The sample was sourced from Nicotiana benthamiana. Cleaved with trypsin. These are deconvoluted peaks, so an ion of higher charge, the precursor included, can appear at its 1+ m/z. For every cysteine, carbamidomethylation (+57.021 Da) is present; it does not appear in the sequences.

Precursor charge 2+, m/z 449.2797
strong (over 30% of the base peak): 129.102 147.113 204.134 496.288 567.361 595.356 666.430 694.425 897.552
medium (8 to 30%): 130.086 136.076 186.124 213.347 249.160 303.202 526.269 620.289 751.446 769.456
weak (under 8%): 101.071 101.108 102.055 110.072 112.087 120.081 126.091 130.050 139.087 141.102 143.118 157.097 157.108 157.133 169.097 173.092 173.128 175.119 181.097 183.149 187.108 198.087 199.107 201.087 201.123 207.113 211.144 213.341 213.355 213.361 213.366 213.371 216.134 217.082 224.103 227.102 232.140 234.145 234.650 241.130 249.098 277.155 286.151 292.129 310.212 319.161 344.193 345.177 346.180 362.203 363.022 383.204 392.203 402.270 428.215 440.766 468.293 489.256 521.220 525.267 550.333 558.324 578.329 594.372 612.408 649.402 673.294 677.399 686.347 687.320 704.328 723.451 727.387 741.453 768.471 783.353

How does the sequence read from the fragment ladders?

The precursor ion at m/z 449.2797 carries charge 2+, so its neutral mass is 896.545 Da.

From a start of water plus a proton (19.018), the y ions read from the C-terminal end:
y1 147.113: +128.095 = K
y2 204.134: +57.021 = G
y3 303.202: +99.068 = V
y4 402.270: +99.068 = V
y6 612.408: +210.138 = possibly L/I + P (order not shown)
y7 741.453: +129.045 = E
From the final y ion to the whole peptide (MH+): 156.10 = R

The b ladder begins at 1.007 (a proton) and is read from the N-terminus:
b2 286.151: +285.144 = possibly E + R, or V + W (order not shown)
b3 383.204: +97.053 = P
b4 496.288: +113.084 = L/I
b5 595.356: +99.068 = V
b6 694.425: +99.069 = V
b7 751.446: +57.021 = G
(MH+ - H2O) less the final b ion: 128.10 = K

Answer: the peptide is REPLVVGK, with calculated mass 896.544 Da. The steps do not tell L from I, so the letters chosen there are not shown by the ladders.

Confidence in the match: very strong, 99%
Fragment annotation:
101.108	Imm-K
102.055	Imm-E
112.087	Imm-R-NH3
129.102	y1-H2O
130.086	y1-NH3
147.113	y1
157.097	internal VG
183.149	internal PL-CO
186.124	y2-H2O
187.108	y2-NH3
199.107	internal EP-CO
204.134	y2
211.144	internal PL
227.102	internal EP
286.151	b2
303.202	y3
310.212	internal PLV
383.204	b3
402.270	y4
440.766	p-NH3 2+
468.293	a4
496.288	b4
567.361	a5
578.329	b5-NH3
595.356	b5
612.408	y6
666.430	a6
677.399	b6-NH3
694.425	b6
723.451	a7
741.453	y7
751.446	b7
897.552	p